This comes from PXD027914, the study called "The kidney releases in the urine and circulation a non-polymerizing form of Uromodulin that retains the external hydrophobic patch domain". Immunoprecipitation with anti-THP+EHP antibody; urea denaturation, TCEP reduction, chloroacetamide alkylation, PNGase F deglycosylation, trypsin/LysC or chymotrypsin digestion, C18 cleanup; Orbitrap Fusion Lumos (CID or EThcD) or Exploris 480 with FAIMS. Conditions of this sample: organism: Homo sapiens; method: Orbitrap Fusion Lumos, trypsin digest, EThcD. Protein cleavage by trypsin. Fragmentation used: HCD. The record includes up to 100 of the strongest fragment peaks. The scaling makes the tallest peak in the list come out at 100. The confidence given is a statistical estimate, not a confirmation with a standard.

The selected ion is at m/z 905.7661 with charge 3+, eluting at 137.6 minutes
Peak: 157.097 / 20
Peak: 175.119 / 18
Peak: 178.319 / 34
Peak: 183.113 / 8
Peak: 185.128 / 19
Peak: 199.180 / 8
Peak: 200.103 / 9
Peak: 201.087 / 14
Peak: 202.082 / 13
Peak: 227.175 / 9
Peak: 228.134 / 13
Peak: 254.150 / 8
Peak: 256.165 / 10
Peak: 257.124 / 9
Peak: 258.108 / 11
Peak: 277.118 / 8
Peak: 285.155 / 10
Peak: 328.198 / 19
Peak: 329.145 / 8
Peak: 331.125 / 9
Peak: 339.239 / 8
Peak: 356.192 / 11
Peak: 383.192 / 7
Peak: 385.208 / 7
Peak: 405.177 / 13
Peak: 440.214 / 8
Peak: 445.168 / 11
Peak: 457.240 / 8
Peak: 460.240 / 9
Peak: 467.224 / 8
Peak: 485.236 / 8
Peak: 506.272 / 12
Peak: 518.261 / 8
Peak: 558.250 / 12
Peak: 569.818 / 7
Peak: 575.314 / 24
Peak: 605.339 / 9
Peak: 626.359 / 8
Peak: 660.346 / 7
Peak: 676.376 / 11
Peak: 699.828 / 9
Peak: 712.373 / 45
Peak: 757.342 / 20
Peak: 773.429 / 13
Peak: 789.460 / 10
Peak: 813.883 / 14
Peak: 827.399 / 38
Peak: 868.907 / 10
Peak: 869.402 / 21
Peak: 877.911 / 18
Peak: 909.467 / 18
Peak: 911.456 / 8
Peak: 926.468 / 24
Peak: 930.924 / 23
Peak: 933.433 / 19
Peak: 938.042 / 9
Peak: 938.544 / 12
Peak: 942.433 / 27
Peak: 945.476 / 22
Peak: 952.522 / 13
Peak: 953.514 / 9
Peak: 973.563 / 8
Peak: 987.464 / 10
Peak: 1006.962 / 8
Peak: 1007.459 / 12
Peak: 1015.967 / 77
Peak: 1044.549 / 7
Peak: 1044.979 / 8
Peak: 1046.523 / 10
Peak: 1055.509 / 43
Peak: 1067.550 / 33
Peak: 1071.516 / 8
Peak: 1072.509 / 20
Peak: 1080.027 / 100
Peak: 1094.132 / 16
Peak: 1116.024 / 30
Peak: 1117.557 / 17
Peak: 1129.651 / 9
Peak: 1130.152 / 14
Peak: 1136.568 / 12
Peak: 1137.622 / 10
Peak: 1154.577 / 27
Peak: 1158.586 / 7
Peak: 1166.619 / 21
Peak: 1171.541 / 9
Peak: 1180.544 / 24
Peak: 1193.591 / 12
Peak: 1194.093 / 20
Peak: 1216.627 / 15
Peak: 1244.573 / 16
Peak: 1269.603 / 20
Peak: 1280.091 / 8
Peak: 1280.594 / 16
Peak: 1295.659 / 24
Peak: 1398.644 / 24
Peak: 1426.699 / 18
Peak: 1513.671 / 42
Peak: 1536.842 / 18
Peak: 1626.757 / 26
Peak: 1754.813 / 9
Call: GVAGAESIFEQLDEDVEVDHGTIER (tentative, 50%); else GVAGAESIFEQLDEDVEVDHGTLER (tentative, 50%)
Precursor neutral mass: 2714.276 Da
Peak assignments for the first candidate: 157.097 = b2, 175.119 = y1, 200.103 = internal AGA, 201.087 = internal AE, 228.134 = b3, 258.108 = internal EQ, 277.118 = internal FE, 285.155 = b4, 328.198 = a5, 329.145 = internal AGAE, 356.192 = b5, 405.177 = internal FEQ, 457.240 = a6, 467.224 = b6-H2O, 485.236 = b6, 518.261 = internal IFEQ, 575.314 = y5, 699.828 = y12^2, 712.373 = y6, 757.342 = y13^2, 813.883 = y14^2, 827.399 = y7, 868.907 = y15-H2O^2, 869.402 = y15-NH3^2, 877.911 = y15^2, 926.468 = y8, 933.433 = y16-H2O^2, 942.433 = y16^2, 1006.962 = y17-H2O^2, 1007.459 = y17-NH3^2, 1015.967 = y17^2, 1055.509 = y9, 1071.516 = b11-H2O, 1072.509 = y18^2, 1116.024 = y19^2, 1136.568 = y10-H2O, 1154.577 = y10, 1171.541 = y20-H2O^2, 1180.544 = y20^2, 1244.573 = y22^2, 1269.603 = y11, 1280.091 = y23^2, 1280.594 = y23^2+i, 1398.644 = y12, 1513.671 = y13, 1626.757 = y14, 1754.813 = y15
Probably co-isolated: NSENLPEDQRFDLNVGDIAEVWR, 3+, precursor 906.10. Ions: 202.082 = b2, 331.125 = b3, 445.168 = b4, 558.250 = b5, 660.346 = y5, 773.429 = y6, 945.476 = y8, 1044.549 = y9, 1158.586 = y10